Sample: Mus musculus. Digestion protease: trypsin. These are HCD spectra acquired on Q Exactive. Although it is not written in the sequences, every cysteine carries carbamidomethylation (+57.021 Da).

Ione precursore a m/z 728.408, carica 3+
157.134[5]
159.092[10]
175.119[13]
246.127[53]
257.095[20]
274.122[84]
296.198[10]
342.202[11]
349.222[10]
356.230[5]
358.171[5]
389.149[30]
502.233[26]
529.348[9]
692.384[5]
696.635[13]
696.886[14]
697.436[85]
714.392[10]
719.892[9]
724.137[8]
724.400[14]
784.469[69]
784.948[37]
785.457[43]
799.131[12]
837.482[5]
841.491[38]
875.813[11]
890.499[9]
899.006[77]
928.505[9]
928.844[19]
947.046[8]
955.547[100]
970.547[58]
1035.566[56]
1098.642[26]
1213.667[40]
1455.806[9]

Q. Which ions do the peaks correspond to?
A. [(955.547, "y(15)^2+"), (697.436, "y(6)"), (274.122, "b(2)"), (899.006, "y(14)^2+"), (784.469, "y(7)"), (970.547, "b(7)"), (1035.566, "y(16)^2+"), (246.127, "a(2)"), (1213.667, "b(9)"), (841.491, "y(13)^2+"), (784.948, "y(12)^2+"), (389.149, "int CLD"), (502.233, "b(4)"), (1098.642, "y(9)"), (175.119, "y(1)"), (342.202, "int LDI"), (159.092, "immonium W"), (349.222, "y(6)^2+"), (529.348, "y(4)"), (719.892, "y(11)-NH3^2+"), (1455.806, "y(11)"), (890.499, "y(14)-NH3^2+"), (356.230, "int LK(+114.04)"), (358.171, "int K(+114.04)D")]

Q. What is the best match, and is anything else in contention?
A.
#1 ICLDILK(+114.04)DKWSPALQIR: high

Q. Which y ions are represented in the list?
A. y1, y4, y6, y7, y9, y11, y12, y13, y14, y15 and y16.

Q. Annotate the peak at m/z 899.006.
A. The peak at m/z 899.006 comes from y(14)^2+, that is, the last 14 residues (DILKDKWSPALQIR), charge 2+.

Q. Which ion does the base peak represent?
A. At m/z 955.547 the ion is y(15)^2+, which denotes the last 15 residues (LDILKDKWSPALQIR), charge 2+.

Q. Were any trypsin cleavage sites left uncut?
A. The sequence shows 1: after K9.